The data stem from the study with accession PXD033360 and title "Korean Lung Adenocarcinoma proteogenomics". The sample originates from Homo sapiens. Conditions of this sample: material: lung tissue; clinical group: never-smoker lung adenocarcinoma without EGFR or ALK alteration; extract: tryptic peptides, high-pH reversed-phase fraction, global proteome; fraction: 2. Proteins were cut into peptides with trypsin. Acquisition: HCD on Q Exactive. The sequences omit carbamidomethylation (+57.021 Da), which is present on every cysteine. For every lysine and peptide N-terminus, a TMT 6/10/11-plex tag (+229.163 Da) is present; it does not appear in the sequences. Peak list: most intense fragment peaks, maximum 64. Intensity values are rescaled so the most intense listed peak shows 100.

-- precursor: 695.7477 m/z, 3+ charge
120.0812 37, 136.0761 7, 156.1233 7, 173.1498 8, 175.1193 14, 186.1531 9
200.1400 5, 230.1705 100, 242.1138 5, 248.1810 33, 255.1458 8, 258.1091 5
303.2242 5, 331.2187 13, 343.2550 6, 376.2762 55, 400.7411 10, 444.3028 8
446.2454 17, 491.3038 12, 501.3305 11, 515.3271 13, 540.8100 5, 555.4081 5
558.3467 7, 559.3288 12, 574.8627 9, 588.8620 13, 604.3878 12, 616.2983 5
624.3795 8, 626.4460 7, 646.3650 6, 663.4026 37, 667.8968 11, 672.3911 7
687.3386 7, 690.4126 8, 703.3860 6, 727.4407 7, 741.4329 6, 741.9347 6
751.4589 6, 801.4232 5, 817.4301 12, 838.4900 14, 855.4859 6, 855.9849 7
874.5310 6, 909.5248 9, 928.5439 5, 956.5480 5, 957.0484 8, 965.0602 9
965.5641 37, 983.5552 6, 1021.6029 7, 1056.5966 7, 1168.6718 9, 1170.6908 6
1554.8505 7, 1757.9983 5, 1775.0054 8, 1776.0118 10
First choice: TLNNKFASFIDK (almost certain)
PTMs: only the fixed ones | Molecular formula: C88[13C]12H160N19[15N]3O25 | Precursor error: -1.2 ppm | Matched intensity: 53% | Measured neutral mass: 2084.221 Da | Order taken from the database: none
Peak assignments: 230.1705 [cleaved tag], 376.2762 [y(1)], 663.4026 [int KFAS], 120.0812 [imm F], 838.4900 [y(5)], 588.8620 [b(6)^2], 331.2187 [b(1)], 515.3271 [b(5)^2], 491.3038 [y(2)], 604.3878 [y(3)], 667.8968 [b(8)^2], 909.5248 [y(6)], 690.4126 [int NKFA], 444.3028 [b(2)], 624.3795 [b(7)^2], 855.9849 [b(11)^2 isotope], 1056.5966 [y(7)], 558.3467 [b(3)], 672.3911 [b(4)], 855.4859 [b(11)^2], 751.4589 [y(4)], 741.9347 [b(9)^2 isotope], 741.4329 [b(9)^2], 303.2242 [a(1)]